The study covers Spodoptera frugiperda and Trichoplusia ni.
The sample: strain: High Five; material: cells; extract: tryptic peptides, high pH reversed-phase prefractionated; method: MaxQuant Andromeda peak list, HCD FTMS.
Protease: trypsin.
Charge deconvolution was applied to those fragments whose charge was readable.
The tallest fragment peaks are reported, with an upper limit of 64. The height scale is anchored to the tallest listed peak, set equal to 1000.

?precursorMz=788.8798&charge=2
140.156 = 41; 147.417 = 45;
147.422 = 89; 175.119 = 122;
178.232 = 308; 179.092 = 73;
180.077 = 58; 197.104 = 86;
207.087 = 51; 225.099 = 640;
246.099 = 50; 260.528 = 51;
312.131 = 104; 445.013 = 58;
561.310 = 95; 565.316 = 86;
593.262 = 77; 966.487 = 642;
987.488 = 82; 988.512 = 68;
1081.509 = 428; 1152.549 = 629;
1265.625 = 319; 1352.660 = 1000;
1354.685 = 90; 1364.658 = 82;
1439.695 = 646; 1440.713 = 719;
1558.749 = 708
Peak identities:
y1	175.12
a2	197.10
b2-H2O	207.09
b2	225.10
b3	312.13
b6-H2O	593.26
y7	966.49
y8	1081.51
y9	1152.55
y10	1265.63
y11	1352.66
y12	1439.70
Proposed sequence: HSSLADC[Carbamidomethyl]QIINYR
How sure: 0.99
PTMs: carbamidomethylation on C7; Monoisotopic mass: 1575.7464 Da; Precursor mass error: -0.8 ppm; Explained intensity: 64%; Bond coverage: 7 of 12; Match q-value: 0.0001; Protein match: Clathrin heavy chain (LOC113493842, A0A7E5VH70); Protein positions: 152-164; Observed mass: 1575.745 Da; Residues the ladder does not order: C7-Y12